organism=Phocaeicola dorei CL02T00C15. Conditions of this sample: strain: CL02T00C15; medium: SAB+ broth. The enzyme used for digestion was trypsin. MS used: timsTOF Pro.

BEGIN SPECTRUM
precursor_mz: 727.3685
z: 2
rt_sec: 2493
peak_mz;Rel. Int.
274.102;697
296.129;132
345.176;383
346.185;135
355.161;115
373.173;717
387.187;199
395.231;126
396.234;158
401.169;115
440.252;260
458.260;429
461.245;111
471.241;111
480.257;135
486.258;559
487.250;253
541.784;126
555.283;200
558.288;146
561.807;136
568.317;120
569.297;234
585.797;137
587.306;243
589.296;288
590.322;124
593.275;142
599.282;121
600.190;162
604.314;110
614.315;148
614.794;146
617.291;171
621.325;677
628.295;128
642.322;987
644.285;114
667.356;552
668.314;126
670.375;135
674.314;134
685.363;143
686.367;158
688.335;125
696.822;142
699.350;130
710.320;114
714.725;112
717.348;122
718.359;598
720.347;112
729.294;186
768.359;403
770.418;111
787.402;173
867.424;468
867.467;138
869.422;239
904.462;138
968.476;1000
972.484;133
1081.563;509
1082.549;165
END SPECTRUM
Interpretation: SADVLTVM(ox)PEFTK (very strong, 99%)
Modifications: oxidation on M8; Molecular formula: C64H104N14O22S; Explained intensity: 47%; Bonds covered: 7 of 12; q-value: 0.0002; Observed mass: 1452.722 Da; Residues whose order the peaks leave open: S1-D3, P9-E10, F11-K13
Assignments: 274.102 b3, 345.176 a4, 355.161 b4-H2O, 373.173 b4, 395.231 y3, 458.260 a5, 461.245 internal LTVM(ox), 486.258 b5, 569.297 b6-H2O, 587.306 b6, 621.325 y5, 686.367 b7, 718.359 prec-H2O++, 768.359 y6, 867.424 y7, 968.476 y8, 1081.563 y9